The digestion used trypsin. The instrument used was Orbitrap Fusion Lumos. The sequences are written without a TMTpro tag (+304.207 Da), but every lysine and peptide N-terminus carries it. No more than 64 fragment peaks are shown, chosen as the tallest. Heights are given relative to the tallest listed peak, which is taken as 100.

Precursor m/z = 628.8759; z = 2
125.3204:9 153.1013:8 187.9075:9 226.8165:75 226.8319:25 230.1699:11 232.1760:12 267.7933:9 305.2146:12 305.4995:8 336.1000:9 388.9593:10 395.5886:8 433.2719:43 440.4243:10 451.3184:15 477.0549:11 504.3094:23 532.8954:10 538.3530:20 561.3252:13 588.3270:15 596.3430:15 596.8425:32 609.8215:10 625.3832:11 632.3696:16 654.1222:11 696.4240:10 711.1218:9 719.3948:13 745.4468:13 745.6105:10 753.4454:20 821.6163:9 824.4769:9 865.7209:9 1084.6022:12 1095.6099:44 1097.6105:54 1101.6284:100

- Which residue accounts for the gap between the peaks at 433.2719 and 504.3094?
  Peak-to-peak difference 71.0375; matches alanine (A), residue mass 71.0371.

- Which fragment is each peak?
  451.3184 (y1) | 538.3530 (y2) | 625.3832 (y3) | 696.4240 (y4) | 753.4454 (y5) | 824.4769 (y6) | 433.2719 (b1) | 504.3094 (b2) | 561.3252 (b3) | 632.3696 (b4) | 719.3948 (b5) | 305.2146 (cleaved tag)

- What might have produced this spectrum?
  QAGASSK - very strong